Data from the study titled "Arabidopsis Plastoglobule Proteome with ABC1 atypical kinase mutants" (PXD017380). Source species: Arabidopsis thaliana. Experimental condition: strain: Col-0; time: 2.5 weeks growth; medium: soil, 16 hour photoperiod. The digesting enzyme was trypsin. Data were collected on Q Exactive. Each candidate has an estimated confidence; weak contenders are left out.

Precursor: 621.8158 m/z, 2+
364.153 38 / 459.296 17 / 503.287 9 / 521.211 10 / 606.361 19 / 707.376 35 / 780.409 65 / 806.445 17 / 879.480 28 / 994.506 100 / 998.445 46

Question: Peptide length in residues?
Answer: 10 residues.

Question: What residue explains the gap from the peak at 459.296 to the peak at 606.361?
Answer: Taking the difference yields 147.065, in agreement with phenylalanine (F), residue mass 147.068.

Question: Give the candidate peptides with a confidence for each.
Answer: TFDVC[Propionamide]FAQLK, high, 90%

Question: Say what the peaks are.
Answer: 459.296 is y(4), 606.361 is y(5), 780.409 is y(6), 879.480 is y(7), 994.506 is y(8), 364.153 is b(3)

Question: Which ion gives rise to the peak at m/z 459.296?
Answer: The annotation at m/z 459.296 is y(4), which stands for the last 4 residues (AQLK), charge 1+.